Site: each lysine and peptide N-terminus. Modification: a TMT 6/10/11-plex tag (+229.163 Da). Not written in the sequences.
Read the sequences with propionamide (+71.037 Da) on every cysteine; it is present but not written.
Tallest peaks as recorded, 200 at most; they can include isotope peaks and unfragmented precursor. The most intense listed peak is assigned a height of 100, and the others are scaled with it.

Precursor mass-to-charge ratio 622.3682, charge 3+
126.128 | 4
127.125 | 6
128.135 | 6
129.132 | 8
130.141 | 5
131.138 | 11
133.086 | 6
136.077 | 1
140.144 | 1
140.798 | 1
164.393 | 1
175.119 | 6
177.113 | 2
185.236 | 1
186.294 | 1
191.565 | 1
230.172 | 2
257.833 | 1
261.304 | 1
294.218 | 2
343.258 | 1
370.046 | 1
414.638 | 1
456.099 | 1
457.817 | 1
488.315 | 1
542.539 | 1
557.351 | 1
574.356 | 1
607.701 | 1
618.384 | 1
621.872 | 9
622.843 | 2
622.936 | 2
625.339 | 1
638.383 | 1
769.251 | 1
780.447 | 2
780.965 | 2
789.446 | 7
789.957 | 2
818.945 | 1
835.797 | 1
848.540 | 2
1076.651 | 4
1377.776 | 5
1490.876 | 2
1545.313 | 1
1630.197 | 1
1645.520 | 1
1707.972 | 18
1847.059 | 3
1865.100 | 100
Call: KFNLDATELSIR
Match probability: 99%
Competing matches: -
Modifications: only the fixed ones
Chemical formula: C78[13C]8H143N19[15N]2O24
Calculated monoisotopic mass: 1864.0824 Da
Precursor error: +0.2 ppm
Source protein: Syntaxin-6 (Stx6, Q9JKK1)
Taxon: Mus musculus
Order not shown by the fragments: F2-N3, L4-D5, A6-E8, L9-I11
Peak annotations: 126.13: reporter ion; 127.13: reporter ion; 128.14: reporter ion; 129.13: reporter ion; 130.14: reporter ion; 131.14: reporter ion; 175.12: y1; 230.17: intact tag; 294.22: b1^2; 488.32: y4; 780.45: b10-H2O^2; 789.45: y7; 848.54: b3; 1076.65: b5; 1377.78: b8; 1865.10: parent

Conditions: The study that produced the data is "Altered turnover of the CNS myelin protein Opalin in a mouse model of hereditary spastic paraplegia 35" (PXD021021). Material from Mus musculus was analysed. Conditions of this sample: material: brain myelin; mixed conditions: wild type and FA2H knockout at 6, 13 and 17 months. Peptides were produced with trypsin as the protease. The instrument was LTQ Orbitrap Velos. Multiply charged fragments may be listed at their singly charged m/z, since the data were charge-deconvoluted.